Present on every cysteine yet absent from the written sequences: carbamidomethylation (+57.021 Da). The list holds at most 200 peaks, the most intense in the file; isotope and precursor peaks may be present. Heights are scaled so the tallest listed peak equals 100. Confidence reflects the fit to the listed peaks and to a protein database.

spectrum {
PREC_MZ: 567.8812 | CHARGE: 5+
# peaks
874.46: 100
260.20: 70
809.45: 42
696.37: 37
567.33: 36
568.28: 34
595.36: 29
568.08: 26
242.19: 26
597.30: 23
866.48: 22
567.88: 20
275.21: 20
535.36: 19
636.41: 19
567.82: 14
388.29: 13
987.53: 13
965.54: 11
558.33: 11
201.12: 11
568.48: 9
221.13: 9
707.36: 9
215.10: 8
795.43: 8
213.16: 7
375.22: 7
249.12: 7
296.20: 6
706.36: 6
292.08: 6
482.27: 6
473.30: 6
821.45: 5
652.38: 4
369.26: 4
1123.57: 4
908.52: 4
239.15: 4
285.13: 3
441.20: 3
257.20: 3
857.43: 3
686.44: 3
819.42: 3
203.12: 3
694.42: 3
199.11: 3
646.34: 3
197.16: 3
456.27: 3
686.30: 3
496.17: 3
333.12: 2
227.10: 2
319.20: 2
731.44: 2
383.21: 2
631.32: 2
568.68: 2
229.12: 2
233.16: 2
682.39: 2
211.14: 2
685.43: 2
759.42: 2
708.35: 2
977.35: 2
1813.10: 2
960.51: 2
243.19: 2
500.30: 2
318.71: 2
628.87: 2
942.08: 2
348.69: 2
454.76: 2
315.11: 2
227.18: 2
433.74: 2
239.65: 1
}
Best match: unidentified

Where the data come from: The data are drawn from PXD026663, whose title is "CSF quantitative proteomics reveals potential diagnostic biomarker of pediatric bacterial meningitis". Source organism: Homo sapiens. Protein digestion was performed with trypsin. Instrument: Q Exactive. Charge deconvolution was applied to those fragments whose charge was readable.